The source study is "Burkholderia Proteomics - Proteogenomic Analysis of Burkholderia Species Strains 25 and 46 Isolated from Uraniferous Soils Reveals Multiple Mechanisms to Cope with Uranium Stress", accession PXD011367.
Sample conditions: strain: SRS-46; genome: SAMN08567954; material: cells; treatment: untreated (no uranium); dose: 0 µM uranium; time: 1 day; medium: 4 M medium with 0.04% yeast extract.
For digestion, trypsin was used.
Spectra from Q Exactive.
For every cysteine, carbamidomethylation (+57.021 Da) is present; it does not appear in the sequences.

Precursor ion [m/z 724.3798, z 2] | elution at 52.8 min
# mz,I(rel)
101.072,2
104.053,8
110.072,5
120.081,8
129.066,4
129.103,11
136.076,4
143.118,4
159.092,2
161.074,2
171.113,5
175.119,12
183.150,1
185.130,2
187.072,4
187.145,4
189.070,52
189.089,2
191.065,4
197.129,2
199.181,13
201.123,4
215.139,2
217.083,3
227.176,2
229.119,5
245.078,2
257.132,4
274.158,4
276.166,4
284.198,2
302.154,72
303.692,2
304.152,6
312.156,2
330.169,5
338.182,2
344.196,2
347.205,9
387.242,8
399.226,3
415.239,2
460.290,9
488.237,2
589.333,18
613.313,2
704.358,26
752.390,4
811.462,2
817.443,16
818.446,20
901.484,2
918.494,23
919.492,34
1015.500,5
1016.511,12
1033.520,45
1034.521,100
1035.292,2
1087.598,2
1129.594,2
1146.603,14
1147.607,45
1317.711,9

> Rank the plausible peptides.
1) MGLIDTLDEIATR (prob. 99%)

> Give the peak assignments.
175.119 y1
276.166 y2
347.205 y3
460.290 y4
589.333 y5
704.358 y6
817.443 y7
918.494 y8
1033.520 y9
1146.603 y10
189.070 b2
302.154 b3
415.239 b4
1015.500 y9-H2O
161.074 a2
274.158 a3
387.242 a4
143.118 internal GL-CO
171.113 internal GL
185.130 internal IA
187.145 internal TL-CO
189.089 internal DT-CO
197.129 internal TL-H2O
199.181 internal LI-CO
201.123 internal ID-CO
215.139 internal TL
217.083 internal DT
227.176 internal LI
229.119 internal ID
245.078 internal DE
284.198 internal GLI
312.156 internal IDT-H2O
330.169 internal IDT
399.226 internal GLID
104.053 immonium M